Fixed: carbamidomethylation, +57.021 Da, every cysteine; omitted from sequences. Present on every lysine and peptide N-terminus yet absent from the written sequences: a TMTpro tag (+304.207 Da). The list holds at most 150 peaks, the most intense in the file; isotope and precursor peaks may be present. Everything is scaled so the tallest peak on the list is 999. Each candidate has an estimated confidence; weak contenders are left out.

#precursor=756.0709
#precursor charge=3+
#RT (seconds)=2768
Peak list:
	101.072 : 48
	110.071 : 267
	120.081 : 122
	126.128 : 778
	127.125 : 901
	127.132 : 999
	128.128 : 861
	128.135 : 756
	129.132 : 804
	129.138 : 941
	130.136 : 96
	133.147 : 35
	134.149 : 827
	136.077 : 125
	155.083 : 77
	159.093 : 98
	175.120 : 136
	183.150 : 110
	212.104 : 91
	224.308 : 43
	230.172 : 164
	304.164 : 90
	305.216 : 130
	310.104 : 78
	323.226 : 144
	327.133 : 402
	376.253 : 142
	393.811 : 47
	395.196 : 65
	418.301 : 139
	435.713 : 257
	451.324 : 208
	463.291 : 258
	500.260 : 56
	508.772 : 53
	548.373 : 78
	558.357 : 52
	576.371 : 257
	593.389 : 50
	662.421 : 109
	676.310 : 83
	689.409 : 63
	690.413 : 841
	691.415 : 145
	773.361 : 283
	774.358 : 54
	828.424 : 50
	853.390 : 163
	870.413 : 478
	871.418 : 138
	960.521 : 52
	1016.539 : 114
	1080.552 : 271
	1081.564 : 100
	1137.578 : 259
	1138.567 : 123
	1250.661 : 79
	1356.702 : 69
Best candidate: ASLNPNDLGPLPPGWEER 99%
Mods: only the fixed ones
Precursor mass error: +8.6 ppm
Explained intensity: 85%
Cleavages seen: 12 of 17
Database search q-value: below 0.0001
Protein match: E3 ubiquitin-protein ligase NEDD4-like (Nedd4l, Q8CFI0)
Location: 569-586
Residues whose order the peaks leave open: P5-D7, P10-L11, G14-E16
Peak assignments:
127.132,reporter
129.138,reporter
127.125,reporter
128.128,reporter
690.413,b4
134.149,reporter
129.132,reporter
126.128,reporter
128.135,reporter
870.413,y7
327.133,internal PND
773.361,y6
1080.552,y9
1137.578,y10
463.291,b2
435.713,y7++
576.371,b3
853.390,y7-NH3
691.415,b4 13C
376.253,b1
871.418,y7 13C
175.120,y1
305.216,intact tag
1016.539,b7
662.421,a4
1081.564,y9 13C
159.093,Imm-W
130.136,reporter
212.104,internal NP
304.164,y2
676.310,y5
1250.661,y11
548.373,a3
155.083,internal GP
774.358,y6 13C
558.357,b3-H2O
133.147,reporter

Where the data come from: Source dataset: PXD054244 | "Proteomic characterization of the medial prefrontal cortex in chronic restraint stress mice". The origin of the sample is Mus musculus. Experimental condition: material: medial prefrontal cortex. Protease: trypsin. Data were collected on Orbitrap Fusion Lumos.